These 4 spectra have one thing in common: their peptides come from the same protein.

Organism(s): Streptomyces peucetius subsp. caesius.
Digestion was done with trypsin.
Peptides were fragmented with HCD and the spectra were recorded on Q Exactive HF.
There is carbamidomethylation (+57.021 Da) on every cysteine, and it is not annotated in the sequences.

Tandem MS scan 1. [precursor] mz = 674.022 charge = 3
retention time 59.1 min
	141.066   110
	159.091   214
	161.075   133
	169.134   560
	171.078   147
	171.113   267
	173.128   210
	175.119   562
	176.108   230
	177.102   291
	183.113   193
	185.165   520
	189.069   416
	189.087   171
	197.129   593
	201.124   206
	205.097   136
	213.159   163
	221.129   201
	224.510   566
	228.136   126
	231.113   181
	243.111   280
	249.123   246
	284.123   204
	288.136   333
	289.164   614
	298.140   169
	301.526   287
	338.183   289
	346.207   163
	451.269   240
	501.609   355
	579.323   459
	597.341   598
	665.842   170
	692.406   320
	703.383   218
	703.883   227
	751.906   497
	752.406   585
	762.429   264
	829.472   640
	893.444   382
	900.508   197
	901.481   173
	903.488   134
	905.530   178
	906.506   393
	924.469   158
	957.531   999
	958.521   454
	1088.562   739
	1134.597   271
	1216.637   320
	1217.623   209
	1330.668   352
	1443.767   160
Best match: LGFTSALNQMGAHIQLYR - very high, 99%
Identified fragments:
* 957.531 = y8
* 1088.562 = y9
* 829.472 = y6
* 175.119 = y1
* 579.323 = y4
* 1330.668 = y11
* 692.406 = y5
* 1216.637 = y10
* 338.183 = y2
* 171.113 = b2
* 451.269 = y3
* 900.508 = y7
* 665.842 = y11++
* 1443.767 = y12

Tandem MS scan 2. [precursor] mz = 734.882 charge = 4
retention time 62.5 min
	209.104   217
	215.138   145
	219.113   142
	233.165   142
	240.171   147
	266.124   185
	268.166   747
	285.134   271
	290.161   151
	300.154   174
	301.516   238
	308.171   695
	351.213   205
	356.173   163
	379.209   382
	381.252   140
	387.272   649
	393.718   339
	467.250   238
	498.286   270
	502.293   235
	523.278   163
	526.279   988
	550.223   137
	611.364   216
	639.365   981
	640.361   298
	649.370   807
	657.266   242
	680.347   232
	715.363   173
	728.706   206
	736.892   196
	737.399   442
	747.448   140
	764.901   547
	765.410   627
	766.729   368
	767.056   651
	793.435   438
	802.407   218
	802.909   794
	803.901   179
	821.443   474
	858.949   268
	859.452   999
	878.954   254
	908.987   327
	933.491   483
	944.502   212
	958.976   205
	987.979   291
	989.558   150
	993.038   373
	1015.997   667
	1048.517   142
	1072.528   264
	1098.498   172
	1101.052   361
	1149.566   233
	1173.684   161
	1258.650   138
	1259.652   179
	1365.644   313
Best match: LGHAFIPGLGGCDIGGRPIDFHFDVLR - very high, 99%
Identified fragments:
* 526.279 = b5
* 639.365 = b6
* 649.370 = y5
* 268.166 = int(IPG)
* 308.171 = b3
* 1015.997 = y18++
* 767.056 = y21+++ isotope
* 387.272 = y3
* 764.901 = y13++
* 933.491 = y7
* 821.443 = y14++
* 793.435 = b8
* 379.209 = b4
* 766.729 = y21+++
* 1101.052 = y20++
* 393.718 = y6++
* 285.134 = int(FH)
* 1072.528 = y19++
* 878.954 = y15++
* 467.250 = y7++
* 502.293 = y4
* 1149.566 = y21++
* 209.104 = int(HA)
* 611.364 = a6
* 958.976 = y16++
* 351.213 = a4
* 266.124 = int(GHA)
* 1259.652 = y10 isotope
* 715.363 = y19+++
* 356.173 = int(HAF)
* 290.161 = b3-H2O
* 219.113 = int(AF)
* 1048.517 = y8
* 381.252 = int(IPGL)
* 1258.650 = y10

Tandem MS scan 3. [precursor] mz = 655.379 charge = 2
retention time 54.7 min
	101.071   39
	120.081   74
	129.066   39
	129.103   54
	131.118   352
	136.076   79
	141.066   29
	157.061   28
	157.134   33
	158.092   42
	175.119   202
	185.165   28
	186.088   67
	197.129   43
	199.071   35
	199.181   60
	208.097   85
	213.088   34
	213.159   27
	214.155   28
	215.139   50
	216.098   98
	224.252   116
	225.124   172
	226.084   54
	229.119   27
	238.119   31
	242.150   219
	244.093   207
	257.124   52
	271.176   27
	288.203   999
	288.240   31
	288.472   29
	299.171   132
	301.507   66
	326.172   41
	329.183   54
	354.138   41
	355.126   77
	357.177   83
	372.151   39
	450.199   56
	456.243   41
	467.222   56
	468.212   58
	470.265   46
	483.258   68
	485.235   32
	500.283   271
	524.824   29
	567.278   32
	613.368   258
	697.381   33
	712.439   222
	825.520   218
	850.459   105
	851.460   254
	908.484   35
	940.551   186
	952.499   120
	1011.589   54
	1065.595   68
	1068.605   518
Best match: LQGADLVIPDLR - very high, 99%
Identified fragments:
* 288.203 = y2
* 1068.605 = y10
* 500.283 = y4
* 613.368 = y5
* 712.439 = y6
* 242.150 = b2
* 825.520 = y7
* 244.093 = int(GAD)
* 175.119 = y1
* 940.551 = y8
* 225.124 = b2-NH3
* 299.171 = b3
* 357.177 = int(GADL)
* 483.258 = y4-NH3
* 186.088 = int(QG)
* 468.212 = b5-NH3
* 467.222 = b5-H2O
* 1011.589 = y9
* 257.124 = int(QGA)
* 158.092 = y1-NH3
* 326.172 = int(IPD)
* 101.071 = Imm-Q
* 372.151 = int(QGAD)
* 129.066 = int(GA)
* 213.088 = int(PD)
* 485.235 = b5
* 214.155 = a2
* 185.165 = int(LV-CO)
* 229.119 = int(DL)
* 271.176 = a3
* 213.159 = int(LV)

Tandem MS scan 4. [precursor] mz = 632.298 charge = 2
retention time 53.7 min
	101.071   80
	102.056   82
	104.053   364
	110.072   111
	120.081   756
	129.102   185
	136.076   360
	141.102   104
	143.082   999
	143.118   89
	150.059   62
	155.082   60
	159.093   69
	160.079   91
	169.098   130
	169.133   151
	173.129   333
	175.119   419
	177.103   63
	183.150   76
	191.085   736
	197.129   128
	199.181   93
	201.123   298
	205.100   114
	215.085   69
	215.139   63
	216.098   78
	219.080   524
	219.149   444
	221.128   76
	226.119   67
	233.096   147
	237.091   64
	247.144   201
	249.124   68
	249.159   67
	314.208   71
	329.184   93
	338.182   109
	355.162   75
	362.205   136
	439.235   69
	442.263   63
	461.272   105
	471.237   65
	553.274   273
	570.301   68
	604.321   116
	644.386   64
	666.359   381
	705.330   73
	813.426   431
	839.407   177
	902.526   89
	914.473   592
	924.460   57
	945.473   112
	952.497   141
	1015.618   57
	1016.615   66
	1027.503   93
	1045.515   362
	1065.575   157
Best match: SMMTFLNTYR - very high, 99%
Identified fragments:
* 120.081 = Imm-F
* 191.085 = a2
* 914.473 = y7
* 219.080 = b2
* 813.426 = y6
* 175.119 = y1
* 666.359 = y5
* 104.053 = Imm-M
* 1045.515 = y8
* 136.076 = Imm-Y
* 553.274 = y4
* 233.096 = int(MT)
* 205.100 = int(MT-CO)
* 338.182 = y2
* 1027.503 = y8-H2O
* 329.184 = int(LNT)
* 216.098 = int(NT)
* 221.128 = int(TF-CO)
* 439.235 = y3
* 215.085 = int(MT-H2O)
* 249.124 = int(TF)
Probable second peptide in the scan: FVITNIIVSQK/2 at m/z 631.38, with b2 247.144, y3 362.205, y4 461.272, y8 902.526, y9 1015.618

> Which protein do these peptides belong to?
UDP-N-acetylglucosamine 1-carboxyvinyltransferase (murA, A0ABY6I958).

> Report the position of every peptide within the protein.
LGHAFIPGLGGCDIGGRPIDFHFDVLR (113-139), SMMTFLNTYR (267-276), LGFTSALNQMGAHIQLYR (341-358), LQGADLVIPDLR (385-396).

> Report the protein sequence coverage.
Residue count: 67 covered of 446 total (15%).